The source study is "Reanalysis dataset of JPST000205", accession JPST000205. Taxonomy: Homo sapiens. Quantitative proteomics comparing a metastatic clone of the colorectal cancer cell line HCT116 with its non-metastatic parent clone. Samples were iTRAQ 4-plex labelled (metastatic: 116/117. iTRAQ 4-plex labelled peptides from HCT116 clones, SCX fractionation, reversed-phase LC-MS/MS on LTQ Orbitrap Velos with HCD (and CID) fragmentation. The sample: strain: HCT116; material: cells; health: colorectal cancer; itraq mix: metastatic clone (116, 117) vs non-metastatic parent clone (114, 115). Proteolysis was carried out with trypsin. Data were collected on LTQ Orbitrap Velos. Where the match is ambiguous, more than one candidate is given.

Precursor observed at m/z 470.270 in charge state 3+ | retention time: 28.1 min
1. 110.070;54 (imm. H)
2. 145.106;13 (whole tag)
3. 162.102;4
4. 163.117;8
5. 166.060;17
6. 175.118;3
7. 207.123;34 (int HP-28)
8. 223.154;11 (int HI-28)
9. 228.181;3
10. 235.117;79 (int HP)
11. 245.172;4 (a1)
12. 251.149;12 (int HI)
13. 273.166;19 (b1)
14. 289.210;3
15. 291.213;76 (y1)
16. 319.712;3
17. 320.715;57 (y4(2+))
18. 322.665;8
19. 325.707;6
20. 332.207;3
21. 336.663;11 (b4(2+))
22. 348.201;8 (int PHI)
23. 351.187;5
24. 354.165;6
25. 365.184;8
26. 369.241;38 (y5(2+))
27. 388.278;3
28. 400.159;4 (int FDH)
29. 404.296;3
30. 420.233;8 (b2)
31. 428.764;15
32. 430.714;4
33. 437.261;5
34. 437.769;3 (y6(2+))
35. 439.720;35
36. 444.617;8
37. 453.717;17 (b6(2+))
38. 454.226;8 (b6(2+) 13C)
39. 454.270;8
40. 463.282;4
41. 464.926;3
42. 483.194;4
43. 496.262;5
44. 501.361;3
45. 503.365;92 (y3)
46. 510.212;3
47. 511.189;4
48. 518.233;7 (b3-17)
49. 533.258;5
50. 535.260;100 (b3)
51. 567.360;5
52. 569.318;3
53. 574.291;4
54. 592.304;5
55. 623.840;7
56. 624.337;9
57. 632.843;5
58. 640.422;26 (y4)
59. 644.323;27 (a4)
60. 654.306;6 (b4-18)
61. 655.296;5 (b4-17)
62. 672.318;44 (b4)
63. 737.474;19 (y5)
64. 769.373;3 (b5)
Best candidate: [iTRAQ4plex]-QFDHPHIVK[iTRAQ4plex] (secure)
Explained intensity: 78%
Bonds covered: 7 of 8
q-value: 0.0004
Measured neutral mass: 1407.788 Da
Order not fixed by the main ion series: I7-V8